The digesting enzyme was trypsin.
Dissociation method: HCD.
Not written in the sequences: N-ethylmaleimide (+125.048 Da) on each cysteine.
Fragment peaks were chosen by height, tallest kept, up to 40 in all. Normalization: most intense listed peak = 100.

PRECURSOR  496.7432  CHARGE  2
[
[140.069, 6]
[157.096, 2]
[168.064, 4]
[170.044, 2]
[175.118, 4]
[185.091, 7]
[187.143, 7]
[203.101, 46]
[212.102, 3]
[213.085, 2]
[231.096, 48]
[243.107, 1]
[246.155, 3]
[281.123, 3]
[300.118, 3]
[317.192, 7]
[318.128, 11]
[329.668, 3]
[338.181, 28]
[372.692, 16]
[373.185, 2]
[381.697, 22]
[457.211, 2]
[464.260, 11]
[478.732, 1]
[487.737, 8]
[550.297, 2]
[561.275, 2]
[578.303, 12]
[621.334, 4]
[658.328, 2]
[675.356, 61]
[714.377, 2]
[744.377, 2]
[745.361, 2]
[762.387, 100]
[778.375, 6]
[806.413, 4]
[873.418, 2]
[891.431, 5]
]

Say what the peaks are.
762.387 y7
675.356 y6
231.096 b2
203.101 a2
338.181 y6 2+
381.697 y7 2+
372.692 y7-H2O 2+
578.303 y5
464.260 y4
318.128 b3
487.737 precursor-H2O 2+
317.192 y3
185.091 int(SP)
891.431 y8
175.118 y1
329.668 y6-NH3 2+
246.155 y2
300.118 b3-H2O
212.102 int(PN)
744.377 y7-H2O
745.361 y7-NH3
373.185 y7-NH3 2+
157.096 int(SP-CO)
873.418 y8-H2O
213.085 b2-H2O
658.328 y6-NH3
561.275 y5-NH3

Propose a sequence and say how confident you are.
* TESPNFAAR: 0.99

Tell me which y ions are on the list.
y1, y2, y3, y4, y5, y6, y7 and y8.

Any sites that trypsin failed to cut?
No site was missed.

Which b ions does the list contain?
b2 and b3.